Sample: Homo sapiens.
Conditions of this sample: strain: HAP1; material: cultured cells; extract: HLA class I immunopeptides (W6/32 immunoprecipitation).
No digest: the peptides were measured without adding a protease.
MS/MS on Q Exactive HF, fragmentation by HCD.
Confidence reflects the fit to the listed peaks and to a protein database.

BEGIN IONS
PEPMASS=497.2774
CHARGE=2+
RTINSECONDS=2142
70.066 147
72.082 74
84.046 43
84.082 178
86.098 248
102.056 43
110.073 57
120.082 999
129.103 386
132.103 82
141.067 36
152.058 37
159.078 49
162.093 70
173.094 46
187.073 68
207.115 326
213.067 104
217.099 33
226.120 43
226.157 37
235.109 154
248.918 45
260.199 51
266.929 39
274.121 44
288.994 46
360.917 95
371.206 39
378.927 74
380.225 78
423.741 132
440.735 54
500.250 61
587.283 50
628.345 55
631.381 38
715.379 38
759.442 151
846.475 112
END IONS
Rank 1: FSGANKEKL
ID confidence: 0.99
Could also be: none
Molecular formula: C44H72N12O14
Intensity explained: 62%
Bonds covered: 5 of 8
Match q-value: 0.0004
Taxon: Homo sapiens
Order not fixed by the main ion series: G3-A4, N5-E7
Labelled peaks:
132.103	y1 +L
260.199	y2 +K
631.381	y5 +NKE
759.442	y7 +GA
380.225	y7++
846.475	y8 +S
423.741	y8++
235.109	b2 +FS
217.099	b2-H2O
274.121	b3-H2O
207.115	a2
371.206	internal GANK
84.046	imm(E-H2O)
84.082	imm(K-NH3)
86.098	imm(L/I)
102.056	imm(E)
120.082	imm(F)